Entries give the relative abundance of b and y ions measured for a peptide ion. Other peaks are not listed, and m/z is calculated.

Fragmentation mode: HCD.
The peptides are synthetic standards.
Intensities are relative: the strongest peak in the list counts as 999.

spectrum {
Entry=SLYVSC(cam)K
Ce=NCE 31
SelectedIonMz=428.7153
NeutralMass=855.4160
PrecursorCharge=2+
MZ | relative abundance | Annotation
147.113 | 70 | y_1
201.123 | 260 | b_2
307.143 | 240 | y_2
328.657 | 30 | y_5^2
364.187 | 40 | b_3
394.175 | 749 | y_3
493.244 | 410 | y_4
656.307 | 999 | y_5
769.391 | 20 | y_6
}

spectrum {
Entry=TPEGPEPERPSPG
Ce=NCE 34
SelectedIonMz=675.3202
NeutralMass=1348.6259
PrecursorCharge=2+
MZ | relative abundance | Annotation
173.092 | 300 | y_2
199.108 | 579 | b_2
260.124 | 20 | y_3
328.150 | 220 | b_3
357.177 | 80 | y_4
370.190 | 60 | y_7^2
385.172 | 160 | b_4
482.225 | 20 | b_5
483.238 | 90 | y_9^2
497.235 | 20 | b_9^2
511.749 | 70 | y_10^2
513.278 | 110 | y_5
576.270 | 20 | y_11^2
589.278 | 30 | b_11^2
611.267 | 70 | b_6
624.796 | 529 | y_12^2
642.321 | 40 | y_6
739.373 | 999 | y_7
837.362 | 10 | b_8
868.416 | 110 | y_8
965.469 | 569 | y_9
993.464 | 40 | b_9
1022.490 | 939 | y_10
1151.533 | 430 | y_11
1177.548 | 30 | b_11
1248.585 | 30 | y_12
}

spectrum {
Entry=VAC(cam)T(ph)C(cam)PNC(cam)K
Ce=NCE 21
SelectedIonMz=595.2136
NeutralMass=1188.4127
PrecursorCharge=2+
MZ | relative abundance | Annotation
147.113 | 80 | y_1
171.113 | 180 | b_2
307.143 | 70 | y_2
331.143 | 210 | b_3
421.186 | 30 | y_3
510.161 | 999 | y_7^2
512.157 | 60 | b_4
518.239 | 390 | y_4
545.679 | 490 | y_8^2
672.188 | 110 | b_5
678.270 | 260 | y_5
859.284 | 170 | y_6
883.284 | 30 | b_7
1019.314 | 320 | y_7
1043.314 | 30 | b_8
1090.352 | 80 | y_8
}

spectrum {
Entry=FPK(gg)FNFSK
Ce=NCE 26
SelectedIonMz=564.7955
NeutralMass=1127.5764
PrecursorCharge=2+
MZ | relative abundance | Annotation
147.113 | 60 | y_1
234.145 | 70 | y_2
245.128 | 40 | b_2
442.735 | 60 | y_6^2
487.266 | 90 | b_3
491.261 | 999 | y_7^2
495.256 | 40 | y_4
634.335 | 20 | b_4
642.325 | 120 | y_5
748.378 | 40 | b_5
884.462 | 170 | y_6
895.446 | 50 | b_6
981.515 | 110 | y_7
982.478 | 80 | b_7
}

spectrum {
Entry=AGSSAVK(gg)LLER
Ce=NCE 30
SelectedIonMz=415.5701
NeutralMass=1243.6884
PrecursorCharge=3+
MZ | relative abundance | Annotation
129.066 | 220 | b_2
175.119 | 270 | y_1
216.098 | 50 | b_3
265.668 | 20 | y_4^2
303.130 | 80 | b_4
304.162 | 360 | y_2
374.167 | 70 | b_5
386.737 | 160 | y_5^2
417.246 | 759 | y_3
436.272 | 160 | y_6^2
471.790 | 70 | y_7^2
473.235 | 40 | b_6
515.306 | 50 | y_8^2
530.330 | 999 | y_4
558.822 | 40 | y_9^2
587.333 | 50 | y_10^2
772.468 | 509 | y_5
828.457 | 10 | b_8
871.536 | 190 | y_6
942.573 | 90 | y_7
1029.605 | 30 | y_8
}

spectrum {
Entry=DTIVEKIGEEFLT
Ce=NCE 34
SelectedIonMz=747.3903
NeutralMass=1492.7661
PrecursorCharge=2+
MZ | relative abundance | Annotation
120.066 | 300 | y_1
217.082 | 779 | b_2
233.150 | 619 | y_2
330.166 | 999 | b_3
380.218 | 60 | y_3
429.234 | 539 | b_4
493.264 | 40 | b_9^2
557.785 | 80 | b_10^2
558.277 | 420 | b_5
799.456 | 380 | b_7
808.409 | 40 | y_7
856.477 | 100 | b_8
936.504 | 180 | y_8
985.520 | 140 | b_9
1065.546 | 260 | y_9
1114.563 | 619 | b_10
1164.615 | 260 | y_10
1261.631 | 220 | b_11
1277.699 | 20 | y_11
}